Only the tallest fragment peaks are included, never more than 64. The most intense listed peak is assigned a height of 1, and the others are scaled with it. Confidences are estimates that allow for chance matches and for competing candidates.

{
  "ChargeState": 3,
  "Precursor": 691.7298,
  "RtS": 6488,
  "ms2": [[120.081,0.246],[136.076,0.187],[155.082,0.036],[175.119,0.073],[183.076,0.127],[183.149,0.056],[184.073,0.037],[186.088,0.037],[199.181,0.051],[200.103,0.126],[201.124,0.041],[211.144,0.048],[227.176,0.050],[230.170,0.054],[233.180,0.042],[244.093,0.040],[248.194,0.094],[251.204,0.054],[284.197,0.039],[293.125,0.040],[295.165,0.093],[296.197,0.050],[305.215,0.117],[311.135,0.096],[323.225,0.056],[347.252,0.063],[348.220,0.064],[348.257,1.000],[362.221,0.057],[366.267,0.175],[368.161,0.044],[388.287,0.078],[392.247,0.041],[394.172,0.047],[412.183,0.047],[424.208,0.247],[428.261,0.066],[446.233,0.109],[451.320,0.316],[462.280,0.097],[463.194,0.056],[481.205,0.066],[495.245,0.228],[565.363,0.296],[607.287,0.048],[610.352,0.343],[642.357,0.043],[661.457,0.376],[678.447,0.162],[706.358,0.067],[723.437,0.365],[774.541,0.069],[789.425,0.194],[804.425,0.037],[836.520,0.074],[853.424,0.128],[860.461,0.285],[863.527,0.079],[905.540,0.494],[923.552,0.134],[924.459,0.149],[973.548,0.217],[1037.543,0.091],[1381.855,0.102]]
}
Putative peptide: (+304.21)-SAFLLSILAFVDM(+15.99)VAR
Confidence: very strong, 99%
Chemical formula: C90[13C]7H158N20[15N]2O25S | Calculated mass: 2072.1665 Da | Intensity explained: 38% | Backbone bonds with an ion: 11 of 15 | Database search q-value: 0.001 | Protein: Monocarboxylate transporter 1 (Slc16a1, P53987) | Protein positions: 291-306 | Taxon: Rattus norvegicus | Measured neutral mass: 2072.168 Da
Annotated peaks:
y(1): 175.119
y(5): 607.287
y(6): 706.358
y(7): 853.424
y(8): 924.459
y(9): 1037.543
b(1): 392.247
b(3): 610.352
b(4): 723.437
b(5): 836.520
b(6): 923.552
y(4)-CH4SO: 428.261
y(6)-CH4SO: 642.357
y(7)-CH4SO: 789.425
y(8)-CH4SO: 860.461
y(9)-CH4SO: 973.548
b(6)-H2O: 905.540
Imm-F: 120.081
cleaved tag: 305.215

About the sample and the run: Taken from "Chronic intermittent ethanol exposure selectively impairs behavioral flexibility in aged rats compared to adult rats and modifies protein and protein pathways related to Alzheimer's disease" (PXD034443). The sample is from Rattus norvegicus. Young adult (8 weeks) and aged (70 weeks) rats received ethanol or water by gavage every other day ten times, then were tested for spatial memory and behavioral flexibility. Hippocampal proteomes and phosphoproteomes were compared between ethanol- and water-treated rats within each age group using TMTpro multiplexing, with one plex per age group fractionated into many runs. Sample conditions: material: hippocampus; time: aged (70 weeks old at start); tmt mix: ethanol gavage and water gavage rats; fraction: 5. The digesting enzyme was trypsin. Data were collected on Q Exactive HF.